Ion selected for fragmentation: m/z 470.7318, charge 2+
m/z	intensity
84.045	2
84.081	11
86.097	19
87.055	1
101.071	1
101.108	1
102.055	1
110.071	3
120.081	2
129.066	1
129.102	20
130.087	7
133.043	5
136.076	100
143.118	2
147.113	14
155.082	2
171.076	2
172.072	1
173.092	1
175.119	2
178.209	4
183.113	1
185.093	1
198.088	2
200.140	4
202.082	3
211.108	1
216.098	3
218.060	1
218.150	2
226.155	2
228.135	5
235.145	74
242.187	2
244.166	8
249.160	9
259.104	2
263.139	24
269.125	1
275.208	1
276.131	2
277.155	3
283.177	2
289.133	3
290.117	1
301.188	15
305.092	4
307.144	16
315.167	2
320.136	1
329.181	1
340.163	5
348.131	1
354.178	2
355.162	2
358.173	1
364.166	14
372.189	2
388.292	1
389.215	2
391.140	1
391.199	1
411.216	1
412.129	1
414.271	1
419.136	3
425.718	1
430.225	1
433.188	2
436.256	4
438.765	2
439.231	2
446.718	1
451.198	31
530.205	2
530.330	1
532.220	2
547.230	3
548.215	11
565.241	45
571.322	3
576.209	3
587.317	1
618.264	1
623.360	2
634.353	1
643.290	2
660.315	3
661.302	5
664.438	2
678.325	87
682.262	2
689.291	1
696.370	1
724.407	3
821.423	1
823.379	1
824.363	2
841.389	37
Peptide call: VYLNSGC(cam)K (0.99)
Mods: carbamidomethylation on C7; Elemental formula: C40H65N11O13S; Monoisotopic mass: 939.4484 Da; Precursor mass error: +0.7 ppm; Matched intensity: 81%; Bonds covered: 7 of 7; Neutral mass: 939.449 Da
Matched peaks: 136.076: immonium Y; 678.325: y6; 235.145: a2; 565.241: y5; 841.389: y7; 451.198: y4; 263.139: b2; 129.102: y1-H2O; 86.097: immonium L/I; 307.144: y2; 364.166: y3; 147.113: y1; 84.081: immonium K-NH3; 548.215: y5-NH3; 249.160: YL-CO internal; 130.087: y1-NH3; 661.302: y6-NH3; 133.043: immonium C(cam); 228.135: LN internal; 200.140: LN-CO internal; 305.092: SGC(cam) internal; 277.155: YL internal; 419.136: NSGC(cam) internal; 289.133: y2-H2O; 660.315: y6-H2O; 547.230: y5-H2O; 202.082: NS internal; 824.363: y7-NH3; 372.189: LNSG internal; 433.188: y4-H2O; 259.104: NSG internal; 315.167: LNS internal; 391.199: YLN internal; 218.060: GC(cam) internal; 101.108: immonium K; 823.379: y7-H2O; 290.117: y2-NH3; 87.055: immonium N

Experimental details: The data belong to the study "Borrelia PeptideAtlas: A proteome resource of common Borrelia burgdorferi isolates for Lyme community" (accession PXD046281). Derived from Borreliella burgdorferi. Sample details: run type: fraction series; strain: B31-5A4; extract: total proteome, high pH reversed-phase fractionation; fraction: fraction 1.